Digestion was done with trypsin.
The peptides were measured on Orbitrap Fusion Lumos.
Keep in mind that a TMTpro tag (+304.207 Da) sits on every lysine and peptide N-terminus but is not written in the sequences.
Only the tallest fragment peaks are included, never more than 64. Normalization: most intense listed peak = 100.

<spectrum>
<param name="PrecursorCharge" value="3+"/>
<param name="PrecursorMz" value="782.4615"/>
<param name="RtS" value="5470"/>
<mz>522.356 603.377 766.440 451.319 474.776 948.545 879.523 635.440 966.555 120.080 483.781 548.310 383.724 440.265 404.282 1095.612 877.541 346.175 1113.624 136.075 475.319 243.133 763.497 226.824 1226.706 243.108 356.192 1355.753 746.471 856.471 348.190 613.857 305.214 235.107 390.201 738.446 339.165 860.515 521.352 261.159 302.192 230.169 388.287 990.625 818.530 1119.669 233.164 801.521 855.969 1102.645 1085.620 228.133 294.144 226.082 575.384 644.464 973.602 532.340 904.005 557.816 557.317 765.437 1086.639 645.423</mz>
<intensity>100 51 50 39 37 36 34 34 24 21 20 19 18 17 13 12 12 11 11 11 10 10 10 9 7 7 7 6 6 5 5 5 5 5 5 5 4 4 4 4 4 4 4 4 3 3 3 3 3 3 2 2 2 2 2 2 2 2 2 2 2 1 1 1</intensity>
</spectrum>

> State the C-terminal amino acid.
Residue: lysine (K).

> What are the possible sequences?
VAQYISFLELNQIAK
P(correct): 99%
Runners-up: none found

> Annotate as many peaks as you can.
[(120.080, "imm. F"), (136.075, "imm. Y"), (228.133, "int. LN"), (233.164, "int. FL-CO"), (235.107, "int. SF"), (243.108, "int. NQ"), (243.133, "int. LE"), (261.159, "int. FL"), (305.214, "cleaved tag"), (348.190, "int. ISF"), (356.192, "int. LNQ"), (390.201, "int. FLE"), (404.282, "b1"), (451.319, "y1"), (475.319, "b2"), (522.356, "y2"), (575.384, "a3"), (603.377, "b3"), (635.440, "y3"), (738.446, "a4"), (746.471, "y4-NH3"), (763.497, "y4"), (766.440, "b4"), (860.515, "y5-NH3"), (877.541, "y5"), (879.523, "b5"), (948.545, "b6-H2O"), (966.555, "b6"), (973.602, "y6-NH3"), (990.625, "y6"), (1095.612, "b7-H2O"), (1102.645, "y7-NH3"), (1113.624, "b7"), (1119.669, "y7"), (1226.706, "b8"), (1355.753, "b9")]